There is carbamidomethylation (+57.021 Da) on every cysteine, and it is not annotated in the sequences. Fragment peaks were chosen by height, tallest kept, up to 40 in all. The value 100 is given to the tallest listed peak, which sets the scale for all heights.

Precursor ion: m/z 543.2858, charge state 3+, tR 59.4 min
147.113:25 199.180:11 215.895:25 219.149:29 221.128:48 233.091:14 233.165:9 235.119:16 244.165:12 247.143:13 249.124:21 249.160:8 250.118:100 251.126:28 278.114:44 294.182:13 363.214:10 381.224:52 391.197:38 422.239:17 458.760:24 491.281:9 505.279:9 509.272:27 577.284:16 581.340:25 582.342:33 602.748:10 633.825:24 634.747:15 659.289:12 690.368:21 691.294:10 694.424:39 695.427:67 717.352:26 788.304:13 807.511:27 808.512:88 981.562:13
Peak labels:
  221.128 a2+
  717.352 y6+
  147.113 y1+
  633.825 y11++
  690.368 y12++
  249.124 b2+
  577.284 y10++
  505.279 y4+
Leading candidate: TFIIGELHPDDRSK - high, 90%
Error: -0.6 ppm
Matched intensity: 18%
Cleavages seen: 6 of 13
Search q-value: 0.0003
Species: Bos taurus
Precursor neutral mass: 1626.836 Da
Order not shown by the fragments: T1-F2, G5-H8, P9-D10, D11-S13

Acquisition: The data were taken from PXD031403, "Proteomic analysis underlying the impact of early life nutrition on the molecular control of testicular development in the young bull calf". The analysed material came from Bos taurus. The sample: material: testes parenchyma. Digest: trypsin. Fragmentation by HCD; spectra measured on Q Exactive.